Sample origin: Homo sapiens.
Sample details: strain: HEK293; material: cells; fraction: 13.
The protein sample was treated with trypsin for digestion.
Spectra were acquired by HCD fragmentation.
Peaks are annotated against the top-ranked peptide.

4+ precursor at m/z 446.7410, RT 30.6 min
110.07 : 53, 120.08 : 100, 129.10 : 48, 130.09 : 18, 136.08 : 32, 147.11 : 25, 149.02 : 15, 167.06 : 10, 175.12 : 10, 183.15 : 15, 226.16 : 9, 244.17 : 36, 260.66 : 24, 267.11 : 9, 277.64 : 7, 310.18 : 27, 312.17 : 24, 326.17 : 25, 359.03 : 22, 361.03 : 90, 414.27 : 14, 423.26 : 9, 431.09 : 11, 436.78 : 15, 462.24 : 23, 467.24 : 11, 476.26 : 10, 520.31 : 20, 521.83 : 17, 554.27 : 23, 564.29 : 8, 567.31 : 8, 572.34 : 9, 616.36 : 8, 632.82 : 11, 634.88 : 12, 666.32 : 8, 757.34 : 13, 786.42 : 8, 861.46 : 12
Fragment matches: imm H at 110.07, imm F at 120.08, y1-H2O at 129.10, y1-NH3 at 130.09, imm Y at 136.08, y1 at 147.11, y4 2+ at 260.66, internal HE at 267.11, b4 2+ at 277.64, y2 at 310.18, b5 2+ at 326.17, y3 at 423.26, y7 2+ at 462.24, b3 at 467.24, y4 at 520.31, b4 at 554.27, b9 2+ at 564.29, y9 2+ at 567.31, b10 2+ at 632.82, y6 at 786.42, b7 at 861.46
Proposed sequence: FYRSPPLHEHPLYK
How sure: 99%
Close rivals: none found
Modifications: none
Elemental formula: C86H122N22O20
Calculated monoisotopic mass: 1782.9206 Da
Precursor error: +8.0 ppm
Protein: Large ribosomal subunit protein mL37 (MRPL37, Q9BZE1)
Location: 87-100
Species: Homo sapiens
Order not fixed by the main ion series: F1-R3, P6-L7